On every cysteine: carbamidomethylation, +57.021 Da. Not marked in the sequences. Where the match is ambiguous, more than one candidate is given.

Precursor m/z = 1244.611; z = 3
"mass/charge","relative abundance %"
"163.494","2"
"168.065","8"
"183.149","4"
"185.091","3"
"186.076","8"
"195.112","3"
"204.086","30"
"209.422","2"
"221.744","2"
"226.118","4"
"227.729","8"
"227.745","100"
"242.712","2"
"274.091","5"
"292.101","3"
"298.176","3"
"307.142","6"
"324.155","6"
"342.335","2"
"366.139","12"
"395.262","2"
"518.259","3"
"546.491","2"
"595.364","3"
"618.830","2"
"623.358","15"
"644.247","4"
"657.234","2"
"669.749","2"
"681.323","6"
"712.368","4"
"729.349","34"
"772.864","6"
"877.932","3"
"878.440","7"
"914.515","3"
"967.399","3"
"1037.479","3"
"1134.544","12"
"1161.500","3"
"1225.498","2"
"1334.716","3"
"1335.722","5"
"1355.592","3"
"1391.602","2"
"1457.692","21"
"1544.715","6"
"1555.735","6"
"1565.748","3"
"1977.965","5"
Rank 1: APMPLLPPPPPPEPQSSEDPISPPEPQDLSSSICK (90%)
Modified residues: only the fixed ones
Order not shown by the fragments: A1-L6, P10-E13, P14-D19, P20-I21, P23-E25, P26-L29, S30-I33, C34-K35
Fragment annotation: 298.176 -> internal PIS, 307.142 -> y2, 324.155 -> internal PPE, 518.259 -> internal PPPPE, 595.364 -> a6, 623.358 -> b6, 644.247 -> internal PQSSED, 681.323 -> y6, 729.349 -> y13^2, 772.864 -> y14^2, 877.932 -> y16^2, 914.515 -> b9, 1134.544 -> y10, 1334.716 -> b13, 1457.692 -> y13, 1544.715 -> y14, 1977.965 -> b19

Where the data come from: Digestion of the proteins employed trypsin. Fragmentation used: HCD.